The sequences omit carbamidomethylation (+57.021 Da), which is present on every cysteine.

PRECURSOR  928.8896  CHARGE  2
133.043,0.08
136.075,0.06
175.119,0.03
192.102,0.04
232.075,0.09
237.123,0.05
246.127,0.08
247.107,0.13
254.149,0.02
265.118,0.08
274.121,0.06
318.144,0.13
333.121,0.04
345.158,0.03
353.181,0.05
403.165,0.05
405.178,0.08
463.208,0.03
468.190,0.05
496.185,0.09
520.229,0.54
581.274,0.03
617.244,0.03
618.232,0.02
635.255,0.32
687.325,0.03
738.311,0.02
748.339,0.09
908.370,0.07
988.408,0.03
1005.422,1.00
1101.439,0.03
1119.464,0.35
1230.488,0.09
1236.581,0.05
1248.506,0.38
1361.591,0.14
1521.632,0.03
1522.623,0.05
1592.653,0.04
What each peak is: y1 (175.119); y4 (463.208); y5 (520.229); y6 (635.255); y7 (748.339); y8 (908.370); y9 (1005.422); y10 (1119.464); y11 (1248.506); y12 (1361.591); y13 (1521.632); y14 (1592.653); b2 (265.118); b4 (496.185); b6 (738.311); b14 (1522.623); y6-NH3 (618.232); y11-H2O (1230.488); b2-H2O (247.107); b3-H2O (318.144); a2 (237.123); a4 (468.190); int(AC) (232.075); int(CI-CO) (246.127); int(CI) (274.121); int(TAC) (333.121); int(ACI) (345.158); int(CIE) (403.165); immonium C(cam) (133.043); immonium Y (136.075)
ID: YTACIENPCLN[Deamidated]GGACR (high)
Calculated monoisotopic mass: 1855.7651 Da; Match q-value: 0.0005; Measured neutral mass: 1855.765 Da

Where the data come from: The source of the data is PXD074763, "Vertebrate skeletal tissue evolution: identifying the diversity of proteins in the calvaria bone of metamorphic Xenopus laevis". organism=Xenopus laevis. Experimental condition: material: calvaria bone (frontoparietal); time: stage NF60 (metamorphic tadpole). Protease for the digest: trypsin. The data come from Q Exactive HF-X. Multiply charged fragments may be listed at their singly charged m/z, since the data were charge-deconvoluted.